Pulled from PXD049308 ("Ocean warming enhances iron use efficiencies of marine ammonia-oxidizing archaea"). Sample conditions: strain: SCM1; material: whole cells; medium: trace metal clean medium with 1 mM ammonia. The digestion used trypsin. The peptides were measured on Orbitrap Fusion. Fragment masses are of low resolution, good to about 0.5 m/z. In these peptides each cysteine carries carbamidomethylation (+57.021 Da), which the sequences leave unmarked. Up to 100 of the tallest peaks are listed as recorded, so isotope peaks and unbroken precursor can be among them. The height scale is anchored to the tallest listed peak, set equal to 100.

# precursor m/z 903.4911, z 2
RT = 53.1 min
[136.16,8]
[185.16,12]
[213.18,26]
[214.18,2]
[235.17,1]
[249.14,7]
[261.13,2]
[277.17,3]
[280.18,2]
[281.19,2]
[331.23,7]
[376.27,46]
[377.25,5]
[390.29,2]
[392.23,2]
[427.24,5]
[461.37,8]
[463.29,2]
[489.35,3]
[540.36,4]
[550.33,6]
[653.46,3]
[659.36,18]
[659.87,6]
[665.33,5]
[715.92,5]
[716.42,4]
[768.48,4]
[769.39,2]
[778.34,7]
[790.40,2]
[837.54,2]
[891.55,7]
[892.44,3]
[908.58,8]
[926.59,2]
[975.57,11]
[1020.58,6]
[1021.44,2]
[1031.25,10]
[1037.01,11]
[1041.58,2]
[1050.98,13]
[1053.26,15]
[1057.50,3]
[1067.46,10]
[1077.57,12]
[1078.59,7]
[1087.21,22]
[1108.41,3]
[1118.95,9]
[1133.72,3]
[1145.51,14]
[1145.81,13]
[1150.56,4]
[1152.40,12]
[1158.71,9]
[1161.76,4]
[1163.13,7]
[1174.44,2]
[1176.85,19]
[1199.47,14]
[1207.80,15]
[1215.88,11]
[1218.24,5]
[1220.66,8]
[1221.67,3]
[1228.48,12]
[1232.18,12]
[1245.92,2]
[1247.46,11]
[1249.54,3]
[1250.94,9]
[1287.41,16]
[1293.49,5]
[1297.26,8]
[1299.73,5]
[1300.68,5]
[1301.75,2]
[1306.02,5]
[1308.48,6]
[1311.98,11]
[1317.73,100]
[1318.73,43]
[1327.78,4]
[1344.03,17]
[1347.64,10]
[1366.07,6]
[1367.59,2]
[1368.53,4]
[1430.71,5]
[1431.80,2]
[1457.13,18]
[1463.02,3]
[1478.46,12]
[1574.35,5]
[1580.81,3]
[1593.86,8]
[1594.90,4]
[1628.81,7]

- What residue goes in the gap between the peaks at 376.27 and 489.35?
  Here the gap is 113.08, a match for leucine or isoleucine (L/I) with its residue mass of 113.08.

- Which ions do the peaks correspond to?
  261.13 (y2 +NK) | 392.23 (y3 +M) | 463.29 (y4 +A) | 550.33 (y5 +S) | 665.33 (y6 +D) | 778.34 (y7 +L) | 891.55 (y8 +I) | 1020.58 (y9 +E) | 1133.72 (y10 +L) | 1220.66 (y11 +S) | 1317.73 (y12 +P) | 659.36 (y12^2) | 1430.71 (y13 +L) | 715.92 (y13^2) | 1593.86 (y14 +Y) | 213.18 (b2 +LV) | 376.27 (b3 +Y) | 489.35 (b4 +L) | 1344.03 (b12) | 1299.73 (y12-H2O) | 768.48 (b7-H2O) | 185.16 (a2) | 461.37 (a4) | 136.16 (imm(Y)) | 377.25 (b3+i) | 769.39 (b7-H2O+i) | 892.44 (y8+i) | 1021.44 (y9+i) | 1221.67 (y11+i) | 1318.73 (y12+i) | 1431.80 (y13+i) | 1594.90 (y14+i)

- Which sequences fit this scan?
  LVYLPSLEILDSAMNK
Match confidence: 0.99

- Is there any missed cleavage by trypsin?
  There are none.